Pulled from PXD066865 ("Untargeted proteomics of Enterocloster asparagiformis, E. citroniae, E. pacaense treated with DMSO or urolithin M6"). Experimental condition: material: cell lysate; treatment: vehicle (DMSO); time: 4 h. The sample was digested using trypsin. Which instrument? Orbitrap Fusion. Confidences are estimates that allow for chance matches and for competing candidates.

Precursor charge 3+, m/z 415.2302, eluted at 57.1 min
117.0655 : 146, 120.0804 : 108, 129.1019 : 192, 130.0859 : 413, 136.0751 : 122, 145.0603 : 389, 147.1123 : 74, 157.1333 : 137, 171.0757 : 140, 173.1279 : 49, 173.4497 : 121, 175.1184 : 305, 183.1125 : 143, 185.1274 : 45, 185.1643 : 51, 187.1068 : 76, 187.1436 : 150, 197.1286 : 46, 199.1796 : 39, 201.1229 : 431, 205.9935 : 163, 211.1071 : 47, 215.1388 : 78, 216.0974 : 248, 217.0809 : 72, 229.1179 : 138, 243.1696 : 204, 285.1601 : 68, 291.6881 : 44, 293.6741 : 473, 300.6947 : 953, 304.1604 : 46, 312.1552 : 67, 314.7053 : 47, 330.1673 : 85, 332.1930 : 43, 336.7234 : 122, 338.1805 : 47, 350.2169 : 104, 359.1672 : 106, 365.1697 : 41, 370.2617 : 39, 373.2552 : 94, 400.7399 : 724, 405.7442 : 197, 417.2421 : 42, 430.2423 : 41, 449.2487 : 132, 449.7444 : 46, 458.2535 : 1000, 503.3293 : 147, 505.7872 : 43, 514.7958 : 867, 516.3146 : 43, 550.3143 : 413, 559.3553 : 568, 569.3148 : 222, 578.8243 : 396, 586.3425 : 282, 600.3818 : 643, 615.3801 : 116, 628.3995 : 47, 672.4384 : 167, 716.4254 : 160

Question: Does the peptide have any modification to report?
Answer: None.

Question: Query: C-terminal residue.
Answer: R, arginine.

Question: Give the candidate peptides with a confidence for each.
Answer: SGALDTLPGTRR - almost certain

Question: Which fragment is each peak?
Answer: 117.0655: a2 | 145.0603: b2 | 157.1333: internal-AL-CO | 175.1184: y1 | 185.1274: internal-AL | 187.1436: internal-TL-CO | 197.1286: internal-TL-H2O | 201.1229: internal-LD-CO | 215.1388: internal-TL | 216.0974: b3 | 217.0809: internal-DT | 229.1179: internal-LD | 285.1601: y5-NH3^2 | 293.6741: y5^2 | 312.1552: internal-LDT-H2O | 330.1673: internal-LDT | 350.2169: y6^2 | 400.7399: y7^2 | 449.2487: y8-H2O^2 | 449.7444: y8-NH3^2 | 458.2535: y8^2 | 505.7872: y9-H2O^2 | 514.7958: y9^2 | 550.3143: y10^2 | 569.3148: y5-NH3 | 578.8243: y11^2 | 586.3425: y5

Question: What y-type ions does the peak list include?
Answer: y1, y5, y6, y7, y8, y9, y10 and y11.

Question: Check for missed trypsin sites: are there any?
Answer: 1, on the C-terminal side of R11.

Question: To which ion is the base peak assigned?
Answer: Assignment for m/z 458.2535: y8^2, i.e. the last 8 residues (DTLPGTRR), charge 2+.